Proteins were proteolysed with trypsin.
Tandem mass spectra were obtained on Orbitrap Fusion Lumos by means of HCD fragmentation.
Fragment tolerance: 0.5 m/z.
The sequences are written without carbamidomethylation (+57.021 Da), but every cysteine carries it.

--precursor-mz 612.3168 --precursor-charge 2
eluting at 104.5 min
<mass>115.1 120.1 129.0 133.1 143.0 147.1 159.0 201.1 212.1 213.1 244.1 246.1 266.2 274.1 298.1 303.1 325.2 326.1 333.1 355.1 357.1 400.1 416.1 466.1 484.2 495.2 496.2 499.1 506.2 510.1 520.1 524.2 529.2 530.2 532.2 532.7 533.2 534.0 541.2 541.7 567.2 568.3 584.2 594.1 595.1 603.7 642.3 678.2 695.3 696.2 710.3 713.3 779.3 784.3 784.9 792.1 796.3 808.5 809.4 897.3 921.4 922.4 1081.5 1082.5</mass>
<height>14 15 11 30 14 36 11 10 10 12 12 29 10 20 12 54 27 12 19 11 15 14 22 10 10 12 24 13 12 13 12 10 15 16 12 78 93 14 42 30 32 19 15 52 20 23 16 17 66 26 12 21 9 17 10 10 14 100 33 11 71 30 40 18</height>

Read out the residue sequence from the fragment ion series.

A neutral mass of 1222.619 Da follows from the precursor at m/z 612.3168 with charge 2+.

Here is the y series, read from the C-terminus and starting from water plus a proton (19.018):
y1 147.1: +128.1 = K/Q
y2 333.1: +186.0 = W
y3 496.2: +163.1 = Y
y4 567.2: +71.0 = A
y5 695.3: +128.1 = K/Q
y6 808.5: +113.2 = L/I
y7 921.4: +112.9 = L/I
y8 1081.5: +160.1 = C(+57.02)
Intact peptide (MH+) less the final y ion: 142.1 = maybe A + A

We read the b series from the N-terminus, starting from a proton (1.007):
b2 143.0: +142.0 = maybe A + A
b3 303.1: +160.1 = C(+57.02)
b4 416.1: +113.0 = L/I
b5 529.2: +113.1 = L/I

So far the sequence reads [gap 142.0]CLL(K/Q)AYW(K/Q), with masses in place of the unread parts. Any L could be I.

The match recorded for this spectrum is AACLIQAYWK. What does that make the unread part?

AA weighs 142.074, for the gap of 142.0.
Whole peptide: calculated 1222.617 Da, measured 1222.619.

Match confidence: 99%
Peaks accounted for: 147.1 y1 +K, 333.1 y2 +W, 496.2 y3 +Y, 567.2 y4 +A, 695.3 y5 +Q, 808.5 y6 +I, 921.4 y7 +L, 1081.5 y8 +C, 541.2 y8 2+, 143.0 b2 +AA, 303.1 b3 +C, 416.1 b4 +L, 529.2 b5 +I, 129.0 y1-H2O, 678.2 y5-NH3, 710.3 b7-H2O, 115.1 a2, 159.0 immonium W, 696.2 y5 isotope, 809.4 y6 isotope, 922.4 y7 isotope, 1082.5 y8 isotope